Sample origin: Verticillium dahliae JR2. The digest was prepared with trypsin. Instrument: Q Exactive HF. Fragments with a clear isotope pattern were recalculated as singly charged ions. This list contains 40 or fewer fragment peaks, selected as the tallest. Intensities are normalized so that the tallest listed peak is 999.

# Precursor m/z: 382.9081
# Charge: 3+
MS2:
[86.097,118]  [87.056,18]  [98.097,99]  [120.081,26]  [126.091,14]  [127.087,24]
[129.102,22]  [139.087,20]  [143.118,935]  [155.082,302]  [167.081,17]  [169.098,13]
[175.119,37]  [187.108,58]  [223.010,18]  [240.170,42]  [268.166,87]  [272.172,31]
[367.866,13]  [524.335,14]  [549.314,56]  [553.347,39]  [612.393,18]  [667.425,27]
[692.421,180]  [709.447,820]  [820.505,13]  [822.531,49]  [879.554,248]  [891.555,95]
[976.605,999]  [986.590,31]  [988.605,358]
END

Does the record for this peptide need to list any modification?
Yes, this peptide has carbamidomethylation on the N-terminus.

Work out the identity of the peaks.
m/z 175.119: y1
m/z 272.172: y2
m/z 612.393: y5
m/z 709.447: y6
m/z 822.531: y7
m/z 879.554: y8
m/z 976.605: y9
m/z 268.166: b2
m/z 524.335: y4-NH3
m/z 692.421: y6-NH3
m/z 143.118: a1
m/z 240.170: a2
m/z 127.087: internal PG-CO
m/z 155.082: internal PG
m/z 169.098: internal PA
m/z 86.097: imm(L/I)

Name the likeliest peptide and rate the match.
(cam)-LPGIPALRPR (high, 85%); else anything else (very low, 15%)